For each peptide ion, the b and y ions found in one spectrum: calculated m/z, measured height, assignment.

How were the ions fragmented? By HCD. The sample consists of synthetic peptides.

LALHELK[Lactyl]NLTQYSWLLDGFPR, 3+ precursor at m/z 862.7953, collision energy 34
  (175.119,16) y1
  (185.128,9) b2
  (272.172,37) y2
  (419.240,5) y3
  (435.271,5) b4
  (439.261,5) b7²⁺
  (476.262,100) y4
  (496.282,14) b8²⁺
  (552.824,4) b9²⁺
  (564.314,25) b5
  (591.289,39) y5
  (603.348,11) b10²⁺
  (677.398,19) b6
  (704.373,64) y6
  (817.457,52) y7
  (877.514,30) b7
  (991.557,41) b8
  (1003.536,38) y8
  (1090.568,56) y9
  (1104.641,23) b9
  (1205.689,10) b10
  (1253.631,40) y10
  (1333.747,10) b11
  (1381.690,15) y11
  (1482.738,8) y12

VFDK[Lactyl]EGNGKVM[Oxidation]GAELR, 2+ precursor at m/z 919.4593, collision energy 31
  (175.119,70) y1
  (247.144,11) b2
  (288.203,69) y2
  (362.171,14) b3
  (417.246,47) y3
  (460.211,5) b8²⁺
  (488.283,18) y4
  (545.304,100) y5
  (562.287,11) b4
  (691.330,8) b5
  (692.340,2) y6
  (711.340,4) b13²⁺
  (775.861,1) b14²⁺
  (791.408,2) y7
  (796.391,1) y14²⁺
  (832.403,2) b15²⁺
  (862.394,2) b7
  (976.524,1) y9
  (1047.510,29) b9
  (1146.579,1) b10
  (1276.631,1) y12
  (1293.614,2) b11
  (1421.673,1) b13
  (1663.800,1) b15

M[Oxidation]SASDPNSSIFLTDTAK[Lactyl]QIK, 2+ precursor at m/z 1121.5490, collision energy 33
  (147.113,13) y1
  (235.075,100) b2
  (260.197,10) y2
  (306.112,53) b3
  (388.255,21) y3
  (393.144,12) b4
  (508.171,25) b5
  (588.372,41) y4
  (659.409,21) y5
  (760.456,37) y6
  (875.483,26) y7
  (976.531,37) y8
  (1089.615,28) y9
  (1236.683,43) y10
  (1349.767,8) y11
  (1436.800,8) y12
  (1523.832,6) y13
  (1734.927,8) y15

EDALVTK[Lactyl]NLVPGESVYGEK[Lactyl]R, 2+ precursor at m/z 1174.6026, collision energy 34
  (175.119,9) y1
  (245.077,2) b2
  (316.114,12) b3
  (375.235,8) y2
  (429.198,7) b4
  (528.266,3) b5
  (561.299,3) y4
  (597.293,1) y10²⁺
  (629.314,2) b6
  (724.362,4) y5
  (823.431,2) y6
  (829.430,1) b7
  (910.463,7) y7
  (943.473,2) b8
  (1039.505,3) y8
  (1056.557,5) b9
  (1096.527,3) y9
  (1193.580,100) y10
  (1292.648,21) y11
  (1405.732,6) y12
  (1519.775,11) y13
  (1719.891,3) y14
  (1820.939,8) y15
  (1920.007,2) y16